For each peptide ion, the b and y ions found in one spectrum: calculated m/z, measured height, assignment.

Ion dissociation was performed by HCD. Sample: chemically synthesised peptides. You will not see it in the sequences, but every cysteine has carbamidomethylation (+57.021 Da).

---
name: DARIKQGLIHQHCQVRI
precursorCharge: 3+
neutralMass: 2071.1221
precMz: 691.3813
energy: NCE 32
msms:
- [132.1019, 8, "y1"]
- [288.2030, 11, "y2"]
- [343.1725, 17, "b3"]
- [387.2714, 13, "y3"]
- [406.7134, 23, "y6(2+)"]
- [515.3300, 17, "y4"]
- [539.2722, 91, "y8(2+)"]
- [566.8329, 87, "b10(2+)"]
- [595.8142, 19, "y9(2+)"]
- [630.8622, 66, "b11(2+)"]
- [675.3607, 42, "y5"]
- [699.3917, 23, "b12(2+)"]
- [812.4196, 100, "y6"]
- [882.5156, 26, "b8"]
- [940.4781, 70, "y7"]
- [995.5997, 36, "b9"]

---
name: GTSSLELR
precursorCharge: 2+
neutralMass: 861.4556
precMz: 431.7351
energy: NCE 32
msms:
- [159.0764, 21, "b2"]
- [175.1190, 20, "y1"]
- [265.6685, 4, "y4(2+)"]
- [288.2030, 47, "y2"]
- [417.2456, 55, "y3"]
- [530.3297, 47, "y4"]
- [617.3617, 53, "y5"]
- [704.3937, 100, "y6"]

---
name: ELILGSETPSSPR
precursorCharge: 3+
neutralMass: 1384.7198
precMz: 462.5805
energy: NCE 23
msms:
- [175.1190, 10, "y1"]
- [243.1339, 20, "b2"]
- [272.1479, 37, "y5(2+)"]
- [272.1717, 3, "y2"]
- [322.6718, 9, "y6(2+)"]
- [356.2180, 9, "b3"]
- [387.1931, 6, "y7(2+)"]
- [446.2358, 13, "y4"]
- [459.2198, 13, "y9(2+)"]
- [515.7618, 17, "y10(2+)"]
- [543.2885, 100, "y5"]
- [572.3038, 9, "y11(2+)"]
- [613.3555, 4, "b6"]
- [644.3362, 13, "y6"]
- [742.3981, 10, "b7"]
- [773.3788, 4, "y7"]

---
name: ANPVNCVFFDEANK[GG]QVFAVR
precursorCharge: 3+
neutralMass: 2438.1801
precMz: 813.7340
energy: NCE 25
msms:
- [175.1190, 19, "y1"]
- [186.0873, 48, "b2"]
- [274.1874, 11, "y2"]
- [283.1401, 19, "b3"]
- [345.2245, 19, "y3"]
- [382.2085, 19, "b4"]
- [481.2825, 7, "y7(2+)"]
- [492.2929, 37, "y4"]
- [496.2514, 4, "b5"]
- [538.3040, 11, "y8(2+)"]
- [573.8226, 11, "y9(2+)"]
- [591.3613, 22, "y5"]
- [638.3439, 7, "y10(2+)"]
- [695.8573, 7, "y11(2+)"]
- [719.4199, 33, "y6"]
- [755.3505, 4, "b7"]
- [769.3915, 19, "y12(2+)"]
- [842.9257, 41, "y13(2+)"]
- [892.4600, 19, "y14(2+)"]
- [961.5578, 11, "y7"]
- [972.4753, 26, "y15(2+)"]
- [1029.4967, 81, "y16(2+)"]
- [1075.6007, 11, "y8"]
- [1079.0309, 15, "y17(2+)"]
- [1127.5574, 100, "y18(2+)"]
- [1146.6378, 7, "y9"]
- [1275.6804, 4, "y10"]
- [1390.7074, 7, "y11"]
- [1537.7758, 7, "y12"]
- [1684.8442, 7, "y13"]

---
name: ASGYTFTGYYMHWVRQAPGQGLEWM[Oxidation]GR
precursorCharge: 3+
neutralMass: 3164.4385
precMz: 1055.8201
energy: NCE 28
msms:
- [159.0764, 8, "b2"]
- [175.1190, 17, "y1"]
- [216.0979, 17, "b3"]
- [379.1612, 33, "b4"]
- [480.2089, 33, "b5"]
- [565.2551, 25, "y4"]
- [573.7717, 17, "y10(2+)"]
- [627.2773, 17, "b6"]
- [728.3250, 17, "b7"]
- [751.3701, 33, "y13(2+)"]
- [800.9043, 25, "y14(2+)"]
- [864.4033, 8, "y7"]
- [893.9439, 58, "y15(2+)"]
- [962.4734, 50, "y16(2+)"]
- [974.9436, 17, "b16(2+)"]
- [1010.4622, 42, "b17(2+)"]
- [1027.9937, 42, "y17(2+)"]
- [1109.5253, 50, "y18(2+)"]
- [1146.5360, 67, "y10"]
- [1191.0570, 33, "y19(2+)"]
- [1217.5731, 8, "y11"]
- [1219.5677, 100, "y20(2+)"]
- [1270.0916, 100, "y21(2+)"]
- [1343.6257, 50, "y22(2+)"]
- [1345.6317, 33, "y12"]
- [1379.5725, 8, "b12"]
- [1394.1422, 50, "b24(2+)"]

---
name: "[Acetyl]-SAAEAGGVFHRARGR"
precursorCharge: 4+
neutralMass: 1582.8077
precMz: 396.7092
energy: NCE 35
msms:
- [130.0854, 9, "y3(3+)"]
- [175.1190, 30, "y1"]
- [201.0870, 54, "b2"]
- [230.1430, 3, "y4(2+)"]
- [232.1404, 8, "y2"]
- [251.4844, 2, "y6(3+)"]
- [272.1241, 22, "b3"]
- [300.5072, 3, "y7(3+)"]
- [308.1935, 5, "y5(2+)"]
- [333.5300, 4, "y8(3+)"]
- [352.5372, 12, "y9(3+)"]
- [371.5443, 50, "y10(3+)"]
- [376.7230, 10, "y6(2+)"]
- [395.2234, 74, "y11(3+)"]
- [438.2375, 16, "y12(3+)"]
- [450.2572, 29, "y7(2+)"]
- [459.2786, 5, "y4"]
- [461.9166, 12, "y13(3+)"]
- [499.7914, 9, "y8(2+)"]
- [528.3021, 16, "y9(2+)"]
- [556.8129, 92, "y10(2+)"]
- [592.3314, 100, "y11(2+)"]
- [656.8527, 31, "y12(2+)"]
- [692.3713, 6, "y13(2+)"]

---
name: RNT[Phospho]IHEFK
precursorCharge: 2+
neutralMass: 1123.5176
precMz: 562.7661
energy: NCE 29
msms:
- [147.1128, 45, "y1"]
- [271.1513, 17, "b2"]
- [294.1812, 100, "y2"]
- [351.6578, 22, "b5(2+)"]
- [416.1791, 65, "b6(2+)"]
- [423.2238, 24, "y3"]
- [452.1653, 14, "b3"]
- [489.7133, 33, "b7(2+)"]
- [560.2827, 29, "y4"]
- [673.3668, 30, "y5"]
- [702.3083, 24, "b5"]
- [831.3509, 52, "b6"]
- [978.4193, 14, "b7"]

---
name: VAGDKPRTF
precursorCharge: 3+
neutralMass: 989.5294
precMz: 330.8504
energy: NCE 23
msms:
- [171.1128, 4, "b2"]
- [260.6476, 2, "y4(2+)"]
- [324.6950, 6, "y5(2+)"]
- [382.2085, 3, "y6(2+)"]
- [410.7192, 34, "y7(2+)"]
- [423.2350, 1, "y3"]
- [446.2378, 100, "y8(2+)"]
- [520.2878, 24, "y4"]
- [648.3828, 2, "y5"]
- [763.4097, 2, "y6"]

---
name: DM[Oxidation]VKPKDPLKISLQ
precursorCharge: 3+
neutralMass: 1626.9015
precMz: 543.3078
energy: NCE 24
msms:
- [147.0764, 75, "y1"]
- [263.0696, 25, "b2"]
- [399.7578, 88, "y7(2+)"]
- [415.7075, 100, "b7(2+)"]
- [457.2713, 12, "y8(2+)"]
- [683.4268, 25, "y12(2+)"]
- [741.4235, 100, "b13(2+)"]
- [798.5084, 38, "y7"]
- [830.4077, 25, "b7"]

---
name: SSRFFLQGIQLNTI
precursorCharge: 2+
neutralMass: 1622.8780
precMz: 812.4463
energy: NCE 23
msms:
- [233.1496, 23, "y2"]
- [331.1725, 7, "b3"]
- [347.1925, 18, "y3"]
- [460.2766, 15, "y4"]
- [462.2403, 1, "b8(2+)"]
- [478.2408, 4, "b4"]
- [518.7823, 7, "b9(2+)"]
- [582.8116, 20, "b10(2+)"]
- [588.3351, 30, "y5"]
- [625.3093, 15, "b5"]
- [639.3537, 21, "b11(2+)"]
- [696.3751, 26, "b12(2+)"]
- [701.4192, 2, "y6"]
- [725.4142, 2, "y12(2+)"]
- [738.3933, 46, "b6"]
- [746.8990, 100, "b13(2+)"]
- [758.4407, 7, "y7"]
- [866.4519, 41, "b7"]
- [886.4993, 10, "y8"]
- [923.4734, 7, "b8"]
- [999.5833, 5, "y9"]
- [1036.5575, 57, "b9"]
- [1146.6517, 1, "y10"]
- [1164.6160, 33, "b10"]
- [1277.7001, 30, "b11"]
- [1391.7430, 10, "b12"]

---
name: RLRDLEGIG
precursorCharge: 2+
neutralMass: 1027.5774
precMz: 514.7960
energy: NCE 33
msms:
- [189.1234, 10, "y2"]
- [246.1448, 4, "y3"]
- [270.1924, 3, "b2"]
- [271.1639, 100, "b4(2+)"]
- [327.7059, 5, "b5(2+)"]
- [375.1874, 1, "y4"]
- [392.2272, 43, "b6(2+)"]
- [420.7379, 42, "b7(2+)"]
- [426.2935, 4, "b3"]
- [436.7455, 4, "y8(2+)"]
- [477.2800, 21, "b8(2+)"]
- [488.2715, 8, "y5"]
- [541.3205, 14, "b4"]
- [759.3995, 9, "y7"]
- [783.4471, 2, "b6"]
- [840.4686, 5, "b7"]
- [872.4836, 11, "y8"]

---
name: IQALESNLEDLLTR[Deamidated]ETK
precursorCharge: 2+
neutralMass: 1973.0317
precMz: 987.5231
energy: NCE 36
msms:
- [147.1128, 4, "y1"]
- [242.1499, 93, "b2"]
- [248.1605, 12, "y2"]
- [313.1870, 100, "b3"]
- [377.2031, 19, "y3"]
- [426.2711, 6, "b4"]
- [534.2882, 8, "y4"]
- [555.3137, 2, "b5"]
- [635.3359, 15, "y5"]
- [748.4199, 8, "y6"]
- [861.5040, 5, "y7"]
- [976.5309, 5, "y8"]
- [998.5153, 1, "b9"]
- [1105.5735, 5, "y9"]
- [1113.5422, 1, "b10"]
- [1218.6576, 2, "y10"]
- [1419.7325, 2, "y12"]

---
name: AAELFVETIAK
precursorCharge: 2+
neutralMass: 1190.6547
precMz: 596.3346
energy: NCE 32
msms:
- [143.0815, 80, "b2"]
- [147.1128, 8, "y1"]
- [218.1499, 17, "y2"]
- [272.1241, 84, "b3"]
- [331.2340, 10, "y3"]
- [385.2082, 13, "b4"]
- [404.2342, 5, "y7(2+)"]
- [432.2816, 24, "y4"]
- [460.7762, 1, "y8(2+)"]
- [532.2766, 3, "b5"]
- [561.3243, 40, "y5"]
- [631.3450, 2, "b6"]
- [660.3926, 66, "y6"]
- [807.4611, 100, "y7"]
- [920.5452, 41, "y8"]
- [1049.5878, 17, "y9"]
- [1120.6249, 2, "y10"]

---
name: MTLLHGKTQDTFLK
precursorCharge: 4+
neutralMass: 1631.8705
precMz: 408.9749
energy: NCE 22
msms:
- [147.1128, 3, "y1"]
- [233.0954, 2, "b2"]
- [392.2120, 4, "y10(3+)"]
- [407.2653, 1, "y3"]
- [409.5448, 2, "b11(3+)"]
- [429.9067, 8, "y11(3+)"]
- [467.6014, 15, "y12(3+)"]
- [501.2840, 100, "y13(3+)"]
- [508.3130, 2, "y4"]
- [519.2849, 7, "y9(2+)"]
- [587.8144, 13, "y10(2+)"]
- [644.3564, 12, "y11(2+)"]
- [687.3477, 2, "b12(2+)"]
- [700.8984, 1, "y12(2+)"]